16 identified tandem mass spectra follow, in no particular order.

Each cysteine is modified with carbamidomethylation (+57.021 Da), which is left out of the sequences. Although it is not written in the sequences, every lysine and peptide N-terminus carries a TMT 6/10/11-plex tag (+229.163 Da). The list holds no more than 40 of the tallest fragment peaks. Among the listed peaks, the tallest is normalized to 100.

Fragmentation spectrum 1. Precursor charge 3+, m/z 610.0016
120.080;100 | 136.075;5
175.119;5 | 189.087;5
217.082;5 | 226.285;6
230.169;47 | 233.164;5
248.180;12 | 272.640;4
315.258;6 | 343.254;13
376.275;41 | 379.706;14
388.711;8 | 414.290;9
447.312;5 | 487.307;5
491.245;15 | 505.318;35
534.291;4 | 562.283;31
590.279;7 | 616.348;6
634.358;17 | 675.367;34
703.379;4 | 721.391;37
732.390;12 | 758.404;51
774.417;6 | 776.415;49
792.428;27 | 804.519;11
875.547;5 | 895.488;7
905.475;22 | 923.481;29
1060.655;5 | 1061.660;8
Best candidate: CTALTFIASEEK, secure
Theoretical neutral mass: 1826.9854 Da
Mass error: -1.3 ppm
Assignments: 120.080 = imm(F), 189.087 = int. SE-CO, 217.082 = int. SE, 230.169 = tag ion, 376.275 = y1, 487.307 = y2-H2O, 491.245 = b2, 505.318 = y2, 534.291 = a3, 562.283 = b3, 616.348 = y3-H2O, 634.358 = y3, 675.367 = b4, 703.379 = y4-H2O, 721.391 = y4, 758.404 = b5-H2O, 774.417 = y5-H2O, 776.415 = b5, 792.428 = y5, 895.488 = a6, 905.475 = b6-H2O, 923.481 = b6

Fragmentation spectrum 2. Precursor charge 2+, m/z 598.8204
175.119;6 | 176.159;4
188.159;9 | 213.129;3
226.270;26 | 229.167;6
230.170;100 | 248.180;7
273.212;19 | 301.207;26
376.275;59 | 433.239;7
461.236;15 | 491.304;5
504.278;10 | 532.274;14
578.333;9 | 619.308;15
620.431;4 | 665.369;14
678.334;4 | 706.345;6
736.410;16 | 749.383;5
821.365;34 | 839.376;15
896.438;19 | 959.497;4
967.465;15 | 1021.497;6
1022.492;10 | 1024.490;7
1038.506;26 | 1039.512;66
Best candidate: ACASSDK, secure
Theoretical neutral mass: 1195.6273 Da
Mass error: -0.9 ppm
Assignments: 230.170 = tag ion, 273.212 = a1, 301.207 = b1, 376.275 = y1, 433.239 = a2, 461.236 = b2, 491.304 = y2, 504.278 = a3, 532.274 = b3, 578.333 = y3, 619.308 = b4, 665.369 = y4, 706.345 = b5, 736.410 = y5, 821.365 = b6, 896.438 = y6

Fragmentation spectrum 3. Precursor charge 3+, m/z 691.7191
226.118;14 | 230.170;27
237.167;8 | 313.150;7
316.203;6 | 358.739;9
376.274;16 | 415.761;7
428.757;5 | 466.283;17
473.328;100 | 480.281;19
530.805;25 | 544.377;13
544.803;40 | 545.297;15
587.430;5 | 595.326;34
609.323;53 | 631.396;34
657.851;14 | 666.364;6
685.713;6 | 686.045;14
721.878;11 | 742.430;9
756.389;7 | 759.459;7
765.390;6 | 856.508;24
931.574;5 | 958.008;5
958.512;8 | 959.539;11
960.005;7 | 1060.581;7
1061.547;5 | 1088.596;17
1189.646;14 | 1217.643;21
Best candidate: KENEEEPQSAPK, secure
Theoretical neutral mass: 2072.1358 Da
Mass error: -0.2 ppm
Assignments: 226.118 = int. PQ, 230.170 = tag ion, 237.167 = y2^2, 313.150 = int. PQS, 316.203 = y4^2, 358.739 = b2^2, 376.274 = y1, 415.761 = b3^2, 428.757 = y6^2, 473.328 = y2, 480.281 = b4^2, 544.803 = b5^2, 587.430 = b1, 609.323 = b6^2, 631.396 = y4, 657.851 = b7^2, 685.713 = p-H2O^3, 686.045 = p-NH3^3, 721.878 = b8^2, 742.430 = y5-NH3, 756.389 = b9-H2O^2, 759.459 = y5, 765.390 = b9^2, 856.508 = y6, 1088.596 = b5, 1189.646 = a6, 1217.643 = b6

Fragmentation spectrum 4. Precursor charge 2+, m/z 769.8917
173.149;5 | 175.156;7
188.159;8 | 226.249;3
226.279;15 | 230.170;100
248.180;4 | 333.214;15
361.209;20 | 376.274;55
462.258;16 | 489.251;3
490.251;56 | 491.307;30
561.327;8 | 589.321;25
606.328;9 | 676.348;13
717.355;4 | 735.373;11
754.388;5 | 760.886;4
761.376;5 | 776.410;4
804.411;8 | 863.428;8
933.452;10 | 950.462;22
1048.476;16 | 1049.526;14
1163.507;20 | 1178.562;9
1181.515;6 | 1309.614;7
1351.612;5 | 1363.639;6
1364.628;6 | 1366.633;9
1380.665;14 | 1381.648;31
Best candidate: MEVSQEDDK, secure
Theoretical neutral mass: 1537.7700 Da
Mass error: -0.7 ppm
Assignments: 230.170 = tag ion, 333.214 = a1, 361.209 = b1, 376.274 = y1, 462.258 = a2, 490.251 = b2, 491.307 = y2, 561.327 = a3, 589.321 = b3, 606.328 = y3, 676.348 = b4, 717.355 = y4-H2O, 735.373 = y4, 760.886 = p-H2O^2, 761.376 = p-NH3^2, 776.410 = a5, 804.411 = b5, 863.428 = y5, 933.452 = b6, 950.462 = y6, 1048.476 = b7, 1049.526 = y7, 1163.507 = b8, 1178.562 = y8

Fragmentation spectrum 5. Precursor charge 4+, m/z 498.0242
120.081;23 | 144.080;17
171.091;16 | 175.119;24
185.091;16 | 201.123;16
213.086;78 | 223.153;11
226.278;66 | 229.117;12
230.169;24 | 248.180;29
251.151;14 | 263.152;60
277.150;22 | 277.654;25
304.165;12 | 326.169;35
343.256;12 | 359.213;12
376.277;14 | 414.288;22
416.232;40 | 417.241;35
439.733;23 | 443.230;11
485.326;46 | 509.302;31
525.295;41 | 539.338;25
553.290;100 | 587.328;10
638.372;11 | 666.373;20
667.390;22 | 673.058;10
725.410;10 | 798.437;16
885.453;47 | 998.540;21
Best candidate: EGHLPDLLSMIHIER, secure
Theoretical neutral mass: 1988.0716 Da
Mass error: -2.0 ppm
Assignments: 175.119 = y1, 185.091 = int. PD-CO, 201.123 = int. LS, 213.086 = int. PD, 223.153 = int. HL-CO, 229.117 = int. DL, 230.169 = tag ion, 251.151 = int. HL, 277.150 = b3^2, 277.654 = y4^2, 304.165 = y2, 326.169 = int. LPD, 359.213 = b1, 416.232 = b2, 417.241 = y3, 439.733 = b6^2, 443.230 = y7^2, 525.295 = y13^3, 553.290 = b3, 587.328 = b9-H2O^2, 666.373 = b4, 667.390 = y5, 798.437 = y6, 885.453 = y7, 998.540 = y8

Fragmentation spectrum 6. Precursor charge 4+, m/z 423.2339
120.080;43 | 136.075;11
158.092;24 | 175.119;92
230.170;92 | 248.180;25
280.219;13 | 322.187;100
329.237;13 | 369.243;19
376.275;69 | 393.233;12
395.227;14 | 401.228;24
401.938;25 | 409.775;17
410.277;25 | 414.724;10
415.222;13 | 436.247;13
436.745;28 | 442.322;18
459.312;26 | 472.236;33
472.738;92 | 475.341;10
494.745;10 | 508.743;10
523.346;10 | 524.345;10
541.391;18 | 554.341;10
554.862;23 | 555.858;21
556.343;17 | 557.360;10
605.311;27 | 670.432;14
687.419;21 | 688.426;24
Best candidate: RQDEEEAQVK, probable
Theoretical neutral mass: 1688.9099 Da
Mass error: -2.0 ppm
Assignments: 230.170 = tag ion, 376.275 = y1, 393.233 = y5-H2O^2, 475.341 = y2, 508.743 = b6^2

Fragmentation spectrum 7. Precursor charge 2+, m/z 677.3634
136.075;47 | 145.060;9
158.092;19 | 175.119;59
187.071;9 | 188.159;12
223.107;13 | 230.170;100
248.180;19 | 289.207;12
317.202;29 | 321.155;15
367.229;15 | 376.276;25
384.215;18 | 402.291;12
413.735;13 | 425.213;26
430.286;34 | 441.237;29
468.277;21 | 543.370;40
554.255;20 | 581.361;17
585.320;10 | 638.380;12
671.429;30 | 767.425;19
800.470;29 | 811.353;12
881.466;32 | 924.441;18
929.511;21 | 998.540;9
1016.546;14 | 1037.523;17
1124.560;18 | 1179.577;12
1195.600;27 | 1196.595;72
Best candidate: SLLQEESYR, secure
Theoretical neutral mass: 1352.7139 Da
Mass error: -1.2 ppm
Assignments: 136.075 = imm(Y), 158.092 = y1-NH3, 175.119 = y1, 230.170 = tag ion, 289.207 = a1, 317.202 = b1, 321.155 = y2-NH3, 402.291 = a2, 425.213 = y3, 430.286 = b2, 543.370 = b3, 554.255 = y4, 671.429 = b4, 800.470 = b5, 811.353 = y6, 924.441 = y7, 929.511 = b6, 998.540 = b7-H2O, 1016.546 = b7, 1037.523 = y8

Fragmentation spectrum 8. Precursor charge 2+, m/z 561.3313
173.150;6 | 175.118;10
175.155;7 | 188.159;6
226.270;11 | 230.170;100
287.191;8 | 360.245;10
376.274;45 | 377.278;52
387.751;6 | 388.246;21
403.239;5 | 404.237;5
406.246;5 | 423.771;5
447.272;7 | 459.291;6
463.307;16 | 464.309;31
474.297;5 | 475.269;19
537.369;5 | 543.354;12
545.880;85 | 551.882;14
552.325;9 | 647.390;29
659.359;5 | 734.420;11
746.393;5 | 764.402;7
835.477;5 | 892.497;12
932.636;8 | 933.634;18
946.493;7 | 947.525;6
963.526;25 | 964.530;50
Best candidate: GTSPSSK, secure
Theoretical neutral mass: 1120.6494 Da
Mass error: -1.2 ppm
Assignments: 230.170 = tag ion, 287.191 = b1, 360.245 = a2, 376.274 = y1, 388.246 = b2, 447.272 = a3, 463.307 = y2, 475.269 = b3, 552.325 = p-H2O^2, 647.390 = y4, 659.359 = b5, 734.420 = y5, 746.393 = b6, 835.477 = y6

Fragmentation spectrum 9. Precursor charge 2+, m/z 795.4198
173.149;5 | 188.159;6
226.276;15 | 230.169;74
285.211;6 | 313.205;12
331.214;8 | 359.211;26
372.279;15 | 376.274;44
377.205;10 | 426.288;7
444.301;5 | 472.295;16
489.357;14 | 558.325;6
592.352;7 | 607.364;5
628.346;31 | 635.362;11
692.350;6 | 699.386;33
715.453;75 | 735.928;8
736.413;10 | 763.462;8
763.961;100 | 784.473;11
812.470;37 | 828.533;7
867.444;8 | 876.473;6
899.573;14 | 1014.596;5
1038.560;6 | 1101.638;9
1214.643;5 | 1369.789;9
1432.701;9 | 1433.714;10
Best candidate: ELYTMMTDK, secure
Theoretical neutral mass: 1588.8246 Da
Mass error: +0.3 ppm
Assignments: 230.169 = tag ion, 331.214 = a1, 359.211 = b1, 376.274 = y1, 444.301 = a2, 472.295 = b2, 592.352 = y3, 607.364 = a3, 635.362 = b3, 867.444 = b5

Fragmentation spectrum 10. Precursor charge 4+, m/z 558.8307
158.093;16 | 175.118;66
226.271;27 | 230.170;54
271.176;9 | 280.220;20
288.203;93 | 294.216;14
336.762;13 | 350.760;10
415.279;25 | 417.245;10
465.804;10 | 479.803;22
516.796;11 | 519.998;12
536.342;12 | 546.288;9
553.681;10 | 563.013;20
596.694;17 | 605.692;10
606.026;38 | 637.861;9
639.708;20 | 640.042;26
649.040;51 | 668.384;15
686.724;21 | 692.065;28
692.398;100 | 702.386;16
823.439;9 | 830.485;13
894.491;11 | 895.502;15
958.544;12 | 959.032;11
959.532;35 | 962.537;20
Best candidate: KLEELEKEEELR, secure
Theoretical neutral mass: 2231.2981 Da
Mass error: -2.0 ppm
Assignments: 158.093 = y1-NH3, 175.118 = y1, 230.170 = tag ion, 271.176 = y2-NH3, 288.203 = y2, 294.216 = b1^2, 350.760 = b2^2, 415.279 = b3^2, 417.245 = y3, 479.803 = b4^2, 516.796 = y6^2, 519.998 = b7^3, 536.342 = b5^2, 546.288 = y4, 563.013 = b8^3, 606.026 = b9^3, 637.861 = y8^2, 649.040 = b10^3, 702.386 = y9^2, 823.439 = y11^2

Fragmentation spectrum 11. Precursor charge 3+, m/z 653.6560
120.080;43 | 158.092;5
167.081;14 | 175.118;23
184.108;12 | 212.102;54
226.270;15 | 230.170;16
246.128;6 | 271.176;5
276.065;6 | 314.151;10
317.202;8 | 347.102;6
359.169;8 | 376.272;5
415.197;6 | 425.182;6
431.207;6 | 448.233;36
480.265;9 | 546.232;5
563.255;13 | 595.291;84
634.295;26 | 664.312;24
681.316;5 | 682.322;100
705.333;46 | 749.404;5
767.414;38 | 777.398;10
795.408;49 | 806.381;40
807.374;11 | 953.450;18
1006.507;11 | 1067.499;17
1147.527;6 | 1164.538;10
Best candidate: SYDSLPNFTAADCLR, secure
Theoretical neutral mass: 1957.9407 Da
Mass error: +2.8 ppm
Assignments: 120.080 = imm(F), 158.092 = y1-NH3, 175.118 = y1, 184.108 = int. PN-CO, 212.102 = int. PN, 230.170 = tag ion, 271.176 = y2-NH3, 276.065 = int. DC, 317.202 = b1, 347.102 = int. ADC, 359.169 = int. PNF, 431.207 = y3-NH3, 448.233 = y3, 480.265 = b2, 546.232 = y4-NH3, 563.255 = y4, 595.291 = b3, 634.295 = y5, 664.312 = b4-H2O, 682.322 = b4, 705.333 = y6, 767.414 = a5, 777.398 = b5-H2O, 795.408 = b5, 806.381 = y7, 953.450 = y8, 1006.507 = b7, 1067.499 = y9, 1147.527 = y10-NH3, 1164.538 = y10

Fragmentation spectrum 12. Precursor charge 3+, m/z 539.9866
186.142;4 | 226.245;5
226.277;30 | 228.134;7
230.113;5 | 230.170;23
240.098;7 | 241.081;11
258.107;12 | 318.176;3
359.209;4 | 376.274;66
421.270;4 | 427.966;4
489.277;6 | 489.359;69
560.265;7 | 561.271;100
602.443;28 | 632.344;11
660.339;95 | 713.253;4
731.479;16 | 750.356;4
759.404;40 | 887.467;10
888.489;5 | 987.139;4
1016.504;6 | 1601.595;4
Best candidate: ESDVVQELLK, secure
Theoretical neutral mass: 1616.9391 Da
Mass error: -0.7 ppm
Assignments: 228.134 = int. VQ, 230.113 = int. QE-CO, 230.170 = tag ion, 240.098 = int. QE-H2O, 258.107 = int. QE, 359.209 = b1, 376.274 = y1, 421.270 = y5-H2O^2, 489.359 = y2, 561.271 = b3, 602.443 = y3, 632.344 = a4, 660.339 = b4, 731.479 = y4, 759.404 = b5, 887.467 = b6, 1016.504 = b7

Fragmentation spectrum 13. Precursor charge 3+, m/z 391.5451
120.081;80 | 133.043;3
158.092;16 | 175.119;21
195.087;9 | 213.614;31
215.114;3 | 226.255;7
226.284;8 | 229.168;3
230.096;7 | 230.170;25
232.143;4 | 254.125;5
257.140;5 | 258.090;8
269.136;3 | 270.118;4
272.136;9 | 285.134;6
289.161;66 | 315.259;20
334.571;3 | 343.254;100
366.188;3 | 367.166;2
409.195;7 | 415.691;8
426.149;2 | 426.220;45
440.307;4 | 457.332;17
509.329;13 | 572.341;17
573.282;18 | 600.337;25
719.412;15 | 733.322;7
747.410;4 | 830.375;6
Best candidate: LPCFHGGR, secure
Theoretical neutral mass: 1171.6123 Da
Mass error: +1.0 ppm
Assignments: 120.081 = imm(F), 133.043 = imm(C(cam)), 158.092 = y1-NH3, 175.119 = y1, 195.087 = int. HG, 213.614 = y4^2, 215.114 = y2-NH3, 230.096 = int. PC-CO, 230.170 = tag ion, 232.143 = y2, 257.140 = int. FH-CO, 258.090 = int. PC, 272.136 = y3-NH3, 285.134 = int. FH, 289.161 = y3, 315.259 = a1, 343.254 = b1, 367.166 = y6^2, 409.195 = y4-NH3, 415.691 = y7^2, 426.220 = y4, 440.307 = b2, 572.341 = a3, 573.282 = y5, 600.337 = b3, 719.412 = a4, 733.322 = y6, 747.410 = b4, 830.375 = y7

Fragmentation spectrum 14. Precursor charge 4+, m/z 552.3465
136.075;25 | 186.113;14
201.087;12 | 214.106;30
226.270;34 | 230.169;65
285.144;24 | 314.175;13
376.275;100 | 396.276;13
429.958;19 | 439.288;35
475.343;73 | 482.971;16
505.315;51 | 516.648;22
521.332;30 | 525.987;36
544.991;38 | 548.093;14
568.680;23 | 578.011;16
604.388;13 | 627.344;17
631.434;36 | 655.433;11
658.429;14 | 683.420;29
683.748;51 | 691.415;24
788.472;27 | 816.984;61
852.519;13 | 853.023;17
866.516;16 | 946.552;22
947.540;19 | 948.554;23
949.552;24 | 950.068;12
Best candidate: KLKEEMEGVVK, secure
Theoretical neutral mass: 2205.3578 Da
Mass error: -0.4 ppm
Assignments: 230.169 = tag ion, 376.275 = y1, 396.276 = b4^3, 439.288 = b5^3, 475.343 = y2, 482.971 = b6^3, 525.987 = b7^3, 544.991 = b8^3, 548.093 = p-NH3^4, 578.011 = b9^3, 631.434 = y4, 658.429 = b5^2, 788.472 = b7^2, 816.984 = b8^2, 866.516 = b9^2

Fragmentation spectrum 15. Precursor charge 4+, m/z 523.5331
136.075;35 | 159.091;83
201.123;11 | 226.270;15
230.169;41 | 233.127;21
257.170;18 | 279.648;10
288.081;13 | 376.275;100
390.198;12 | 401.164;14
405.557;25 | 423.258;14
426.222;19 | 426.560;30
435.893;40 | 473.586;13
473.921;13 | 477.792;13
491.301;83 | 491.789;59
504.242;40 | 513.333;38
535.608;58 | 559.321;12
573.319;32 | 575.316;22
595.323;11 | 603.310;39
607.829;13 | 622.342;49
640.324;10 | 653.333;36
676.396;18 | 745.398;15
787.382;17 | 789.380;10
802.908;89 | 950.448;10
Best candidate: CNVWILDGDLYHK, secure
Theoretical neutral mass: 2090.1025 Da
Mass error: +0.4 ppm
Assignments: 136.075 = imm(Y), 159.091 = imm(W), 230.169 = tag ion, 257.170 = y2^2, 288.081 = int. DGD, 376.275 = y1, 390.198 = b1, 401.164 = int. LDGD, 504.242 = b2, 513.333 = y2, 575.316 = a3, 595.323 = y8^2, 603.310 = b3, 676.396 = y3

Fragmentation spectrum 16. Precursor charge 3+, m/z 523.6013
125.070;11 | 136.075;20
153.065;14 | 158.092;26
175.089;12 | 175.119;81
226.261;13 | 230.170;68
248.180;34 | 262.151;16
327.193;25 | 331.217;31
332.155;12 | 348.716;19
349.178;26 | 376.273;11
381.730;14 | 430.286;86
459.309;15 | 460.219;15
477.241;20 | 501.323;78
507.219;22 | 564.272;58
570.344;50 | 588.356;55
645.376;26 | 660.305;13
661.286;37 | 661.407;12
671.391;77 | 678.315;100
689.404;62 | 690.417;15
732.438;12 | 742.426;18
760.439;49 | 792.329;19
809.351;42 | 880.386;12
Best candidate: TVASTAMNSQSSR, secure
Theoretical neutral mass: 1567.7827 Da
Mass error: -0.4 ppm
Assignments: 158.092 = y1-NH3, 175.119 = y1, 230.170 = tag ion, 262.151 = y2, 331.217 = b1, 332.155 = y3-NH3, 430.286 = b2, 460.219 = y4-NH3, 477.241 = y4, 501.323 = b3, 564.272 = y5, 570.344 = b4-H2O, 588.356 = b4, 660.305 = y6-H2O, 661.286 = y6-NH3, 661.407 = a5, 671.391 = b5-H2O, 678.315 = y6, 689.404 = b5, 742.426 = b6-H2O, 760.439 = b6, 792.329 = y7-NH3, 809.351 = y7, 880.386 = y8

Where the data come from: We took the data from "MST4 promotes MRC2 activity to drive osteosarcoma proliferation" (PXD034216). Sample from Homo sapiens. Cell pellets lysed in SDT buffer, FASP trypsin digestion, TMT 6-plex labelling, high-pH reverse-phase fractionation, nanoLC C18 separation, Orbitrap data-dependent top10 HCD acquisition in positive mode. Sample details: strain: SaOS-2; material: osteosarcoma cells; tmt mix: MST4 overexpression and empty vector control, three replicates each. Proteolysis: trypsin. Fragment spectra were generated by HCD and measured on Orbitrap Fusion.